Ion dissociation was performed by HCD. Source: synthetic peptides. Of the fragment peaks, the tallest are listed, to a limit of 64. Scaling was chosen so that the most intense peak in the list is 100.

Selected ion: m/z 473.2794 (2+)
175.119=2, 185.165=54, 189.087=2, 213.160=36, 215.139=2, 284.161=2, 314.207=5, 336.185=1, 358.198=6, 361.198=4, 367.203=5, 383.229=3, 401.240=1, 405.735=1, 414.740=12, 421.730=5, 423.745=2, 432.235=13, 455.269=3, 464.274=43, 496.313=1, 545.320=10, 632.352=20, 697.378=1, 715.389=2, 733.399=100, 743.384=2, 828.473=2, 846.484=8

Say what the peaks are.
175.119 is y1, 361.198 is y2, 432.235 is y3, 545.320 is y4, 632.352 is y5, 733.399 is y6, 367.203 is y6^2, 846.484 is y7, 423.745 is y7^2, 213.160 is b2, 314.207 is b3, 401.240 is b4, 715.389 is y6-H2O, 358.198 is y6-H2O^2, 828.473 is y7-H2O, 414.740 is y7-H2O^2, 383.229 is b4-H2O, 496.313 is b5-H2O, 185.165 is a2, 464.274 is parent-H2O^2, 189.087 is internal-TS, 215.139 is internal-LT

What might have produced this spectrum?
VLTSLAWR [high, 99%]